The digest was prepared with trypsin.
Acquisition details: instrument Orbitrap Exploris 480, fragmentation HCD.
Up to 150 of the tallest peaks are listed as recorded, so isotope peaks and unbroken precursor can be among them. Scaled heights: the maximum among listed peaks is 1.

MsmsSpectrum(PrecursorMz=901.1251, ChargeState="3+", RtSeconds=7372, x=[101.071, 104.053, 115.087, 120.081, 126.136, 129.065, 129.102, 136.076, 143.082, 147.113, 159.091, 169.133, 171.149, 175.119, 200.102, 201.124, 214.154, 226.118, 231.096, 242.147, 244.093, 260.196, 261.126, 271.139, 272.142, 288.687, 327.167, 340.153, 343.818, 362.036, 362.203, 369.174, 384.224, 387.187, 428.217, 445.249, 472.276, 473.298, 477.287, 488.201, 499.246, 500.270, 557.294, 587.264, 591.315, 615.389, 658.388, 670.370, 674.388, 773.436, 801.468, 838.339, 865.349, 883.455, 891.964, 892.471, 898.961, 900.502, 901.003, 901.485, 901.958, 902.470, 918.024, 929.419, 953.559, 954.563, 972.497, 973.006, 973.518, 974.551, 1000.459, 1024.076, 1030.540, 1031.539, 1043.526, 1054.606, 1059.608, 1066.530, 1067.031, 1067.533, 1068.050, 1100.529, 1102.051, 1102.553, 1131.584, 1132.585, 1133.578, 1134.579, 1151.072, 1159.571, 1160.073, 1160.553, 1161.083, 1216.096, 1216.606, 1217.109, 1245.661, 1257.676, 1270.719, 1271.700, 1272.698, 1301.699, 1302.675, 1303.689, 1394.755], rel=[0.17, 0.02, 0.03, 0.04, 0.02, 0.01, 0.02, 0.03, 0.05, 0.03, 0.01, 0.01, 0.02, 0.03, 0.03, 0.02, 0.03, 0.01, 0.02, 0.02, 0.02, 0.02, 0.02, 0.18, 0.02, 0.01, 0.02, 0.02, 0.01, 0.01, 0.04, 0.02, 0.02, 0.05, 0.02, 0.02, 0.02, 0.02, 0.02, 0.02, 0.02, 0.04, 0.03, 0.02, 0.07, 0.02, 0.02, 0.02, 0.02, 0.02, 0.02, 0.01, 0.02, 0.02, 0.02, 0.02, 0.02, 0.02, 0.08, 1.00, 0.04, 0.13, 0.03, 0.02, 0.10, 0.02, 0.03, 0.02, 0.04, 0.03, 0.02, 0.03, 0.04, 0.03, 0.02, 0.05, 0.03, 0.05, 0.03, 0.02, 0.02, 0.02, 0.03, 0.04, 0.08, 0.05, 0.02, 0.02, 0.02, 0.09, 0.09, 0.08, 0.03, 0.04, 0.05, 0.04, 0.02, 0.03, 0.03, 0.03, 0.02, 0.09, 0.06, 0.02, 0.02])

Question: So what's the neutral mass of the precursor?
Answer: Using (m/z − 1.00728) × 3, the mass is 2700.353 Da.

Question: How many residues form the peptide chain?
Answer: Length: 27 residues.

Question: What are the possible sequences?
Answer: AAQIDAGMFSAMLHNGLEGIQAIGSAK
Match confidence: probable

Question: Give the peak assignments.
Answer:
101.071 imm Q
104.053 imm M
115.087 a2
120.081 imm F
129.102 y1-H2O
143.082 b2
147.113 y1
201.124 y2-NH3
242.147 int(AIG)
244.093 int(DAG)
271.139 b3
272.142 b3 M+1
362.203 y4
384.224 b4
499.246 b5
674.388 y7
898.961 y18²⁺
929.419 b18²⁺
972.497 y19²⁺
973.006 y19²⁺ M+1
973.518 y10
1066.530 y21²⁺
1067.031 y21²⁺ M+1
1067.533 y21²⁺ M+2
1102.051 y22²⁺
1102.553 y22²⁺ M+1
1151.072 y23-NH3²⁺
1159.571 y23²⁺
1160.073 y23²⁺ M+1
1216.096 y24²⁺
1216.606 y24²⁺ M+1
1217.109 y24²⁺ M+2
1257.676 y13
1394.755 y14

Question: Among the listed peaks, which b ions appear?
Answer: b2, b3, b4, b5 and b18.

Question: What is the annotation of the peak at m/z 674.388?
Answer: The signal at m/z 674.388 is annotated y7: the last 7 residues (QAIGSAK), charge 1+.

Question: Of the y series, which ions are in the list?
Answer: y1, y4, y7, y10, y13, y14, y18, y19, y21, y22, y23 and y24.